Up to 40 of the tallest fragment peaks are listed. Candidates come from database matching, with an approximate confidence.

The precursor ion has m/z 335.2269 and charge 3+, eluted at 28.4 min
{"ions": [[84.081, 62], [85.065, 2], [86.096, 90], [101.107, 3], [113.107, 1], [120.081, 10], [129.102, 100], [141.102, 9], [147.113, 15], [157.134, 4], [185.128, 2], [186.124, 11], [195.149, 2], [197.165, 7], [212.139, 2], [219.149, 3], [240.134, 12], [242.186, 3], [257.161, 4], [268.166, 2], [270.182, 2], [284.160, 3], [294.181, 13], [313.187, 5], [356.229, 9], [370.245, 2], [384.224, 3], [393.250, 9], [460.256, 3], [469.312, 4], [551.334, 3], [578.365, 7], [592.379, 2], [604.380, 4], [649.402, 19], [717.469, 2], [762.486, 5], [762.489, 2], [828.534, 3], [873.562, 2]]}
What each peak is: 147.11 -> y1 +K; 294.18 -> y2 +F; 393.25 -> y3 +V; 578.37 -> y4 +K[Carbamidomethyl]; 649.40 -> y5 +A; 762.49 -> y6 +I; 242.19 -> b2 +LK; 129.10 -> y1-H2O; 873.56 -> y7-NH3; 356.23 -> internal-AK[Carbamidomethyl]V; 370.25 -> internal-IAK[Carbamidomethyl]; 469.31 -> internal-IAK[Carbamidomethyl]V; 84.08 -> K-NH3 immonium; 86.10 -> L/I immonium; 101.11 -> K immonium; 120.08 -> F immonium
Top candidate: LKIAK[Carbamidomethyl]VFK
Match probability: 0.90
Theoretical neutral mass: 1002.6590 Da
Matched intensity: 79%
Bond coverage: 6 of 7

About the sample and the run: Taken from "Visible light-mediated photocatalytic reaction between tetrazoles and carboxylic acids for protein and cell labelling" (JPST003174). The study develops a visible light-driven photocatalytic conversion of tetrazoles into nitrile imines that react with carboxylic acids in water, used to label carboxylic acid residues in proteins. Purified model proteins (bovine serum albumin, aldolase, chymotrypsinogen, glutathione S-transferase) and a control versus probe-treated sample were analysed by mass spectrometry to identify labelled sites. The enzyme used for digestion was trypsin. Peptides were fragmented with HCD.